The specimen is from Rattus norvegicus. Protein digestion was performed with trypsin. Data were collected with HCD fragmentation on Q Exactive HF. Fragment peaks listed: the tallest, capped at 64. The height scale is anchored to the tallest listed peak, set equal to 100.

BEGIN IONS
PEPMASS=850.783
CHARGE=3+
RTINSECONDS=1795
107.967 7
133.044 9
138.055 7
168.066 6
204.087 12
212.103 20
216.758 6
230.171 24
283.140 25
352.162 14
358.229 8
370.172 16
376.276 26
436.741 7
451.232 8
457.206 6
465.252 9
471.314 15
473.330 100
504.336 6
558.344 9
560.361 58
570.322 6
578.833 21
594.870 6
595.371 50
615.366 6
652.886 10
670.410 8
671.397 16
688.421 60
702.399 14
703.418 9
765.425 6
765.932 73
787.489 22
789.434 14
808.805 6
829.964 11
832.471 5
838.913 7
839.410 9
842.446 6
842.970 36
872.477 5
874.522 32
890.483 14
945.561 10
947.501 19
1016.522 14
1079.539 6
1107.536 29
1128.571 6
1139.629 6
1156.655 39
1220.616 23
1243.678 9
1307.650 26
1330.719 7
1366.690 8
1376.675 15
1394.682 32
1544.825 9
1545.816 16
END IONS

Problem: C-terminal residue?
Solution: Lysine [K].

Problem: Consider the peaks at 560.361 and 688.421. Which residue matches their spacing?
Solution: The gap comes to 128.060. The residue that fits is glutamine (Q), residue mass 128.059.

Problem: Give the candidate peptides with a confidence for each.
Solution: [TMT6plex]-QISGSSTGC[Carbamidomethyl]LSSPNASVQSPK[TMT6plex]
Est. probability: 99%
Next best: n/a

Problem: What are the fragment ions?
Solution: {"C(cam) immonium": 133.044, "int(PN)": 212.103, "whole tag": 230.171, "int(PNA)": 283.140, "b(1)+": 358.229, "int(SPNA)": 370.172, "y(1)+": 376.276, "b(2)+": 471.314, "y(2)+": 473.330, "b(3)+": 558.344, "y(3)+": 560.361, "y(9)-NH3++": 570.322, "y(9)++": 578.833, "b(4)+": 615.366, "y(4)-H2O+": 670.410, "y(4)-NH3+": 671.397, "y(4)+": 688.421, "b(5)+": 702.399, "y(5)+": 787.489, "b(6)+": 789.434, "b(7)-H2O+": 872.477, "y(6)+": 874.522, "b(7)+": 890.483, "y(7)+": 945.561, "b(8)+": 947.501, "a(9)+": 1079.539, "b(9)+": 1107.536, "y(9)-NH3+": 1139.629, "y(9)+": 1156.655, "b(10)+": 1220.616, "y(10)+": 1243.678, "b(11)+": 1307.650, "y(11)+": 1330.719, "a(12)+": 1366.690, "b(12)-H2O+": 1376.675, "b(12)+": 1394.682}

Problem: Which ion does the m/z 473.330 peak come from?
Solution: The signal at m/z 473.330 corresponds to y(2)+, namely the last 2 residues (PK), charge 1+.

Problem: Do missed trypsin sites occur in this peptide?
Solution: The peptide contains none.

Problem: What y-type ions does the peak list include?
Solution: y1, y2, y3, y4, y5, y6, y7, y9, y10 and y11.

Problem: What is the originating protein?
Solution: Influenza virus NS1A binding protein (Predicted), isoform CRA_b (Ivns1abp, A6ICS0), residues 266 to 286; the same sequence is also encoded elsewhere (other genes: 1).